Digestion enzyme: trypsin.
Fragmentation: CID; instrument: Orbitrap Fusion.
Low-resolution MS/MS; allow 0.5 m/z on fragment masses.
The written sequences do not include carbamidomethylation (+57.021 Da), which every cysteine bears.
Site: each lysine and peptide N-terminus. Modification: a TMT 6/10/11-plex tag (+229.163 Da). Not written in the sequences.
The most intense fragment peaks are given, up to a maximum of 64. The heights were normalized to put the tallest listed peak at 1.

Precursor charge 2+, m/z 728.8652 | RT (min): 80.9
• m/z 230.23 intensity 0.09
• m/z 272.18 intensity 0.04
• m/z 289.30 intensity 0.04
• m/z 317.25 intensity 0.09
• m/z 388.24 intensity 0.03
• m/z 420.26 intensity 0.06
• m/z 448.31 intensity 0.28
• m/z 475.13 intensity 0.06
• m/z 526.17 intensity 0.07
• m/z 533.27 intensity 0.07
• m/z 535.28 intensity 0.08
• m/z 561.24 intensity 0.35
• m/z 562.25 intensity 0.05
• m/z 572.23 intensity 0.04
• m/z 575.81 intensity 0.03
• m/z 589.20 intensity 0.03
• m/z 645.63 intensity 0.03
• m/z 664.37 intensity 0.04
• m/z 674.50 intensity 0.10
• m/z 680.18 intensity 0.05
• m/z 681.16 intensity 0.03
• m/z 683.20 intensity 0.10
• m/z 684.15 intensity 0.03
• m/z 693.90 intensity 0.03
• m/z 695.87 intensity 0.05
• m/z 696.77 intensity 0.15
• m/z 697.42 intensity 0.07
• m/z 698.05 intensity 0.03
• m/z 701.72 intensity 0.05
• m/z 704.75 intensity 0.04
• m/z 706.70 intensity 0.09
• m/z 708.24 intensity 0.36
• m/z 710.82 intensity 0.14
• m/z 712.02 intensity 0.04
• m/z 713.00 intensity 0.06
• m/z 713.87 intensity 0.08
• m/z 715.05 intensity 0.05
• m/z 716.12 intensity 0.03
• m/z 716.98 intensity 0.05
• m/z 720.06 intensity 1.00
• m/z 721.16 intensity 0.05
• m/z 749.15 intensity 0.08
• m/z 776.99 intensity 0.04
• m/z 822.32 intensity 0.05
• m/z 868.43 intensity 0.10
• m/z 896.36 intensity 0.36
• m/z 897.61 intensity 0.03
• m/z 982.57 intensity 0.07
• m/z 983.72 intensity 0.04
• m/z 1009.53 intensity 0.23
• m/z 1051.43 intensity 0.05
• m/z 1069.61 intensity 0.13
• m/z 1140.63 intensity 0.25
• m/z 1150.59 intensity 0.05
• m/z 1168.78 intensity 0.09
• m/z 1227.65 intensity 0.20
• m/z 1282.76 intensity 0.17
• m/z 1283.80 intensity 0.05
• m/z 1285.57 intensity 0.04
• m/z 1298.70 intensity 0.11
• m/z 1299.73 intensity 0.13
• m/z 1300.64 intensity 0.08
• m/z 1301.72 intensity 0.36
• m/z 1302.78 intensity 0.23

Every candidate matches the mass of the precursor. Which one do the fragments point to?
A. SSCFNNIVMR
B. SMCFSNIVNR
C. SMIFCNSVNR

The answer is C. Totals of matched b and y ions: 3 for A, 9 for B and 17 for C.

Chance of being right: 0.99
Matched peaks:
y2-NH3 272.18
b1 317.25
y3 388.24
a2 420.26
b2 448.31
y4 475.13
a3 533.27
b3 561.24
b3 isotope 562.25
y5-NH3 572.23
y5 589.20
b4 708.24
parent-H2O²⁺ 720.06
y6 749.15
b5 868.43
y7 896.36
b6 982.57
b6 isotope 983.72
y8 1009.53
b7-H2O 1051.43
b7 1069.61
y9 1140.63
b8-H2O 1150.59
b8 1168.78
b9 1282.76
b9 isotope 1283.80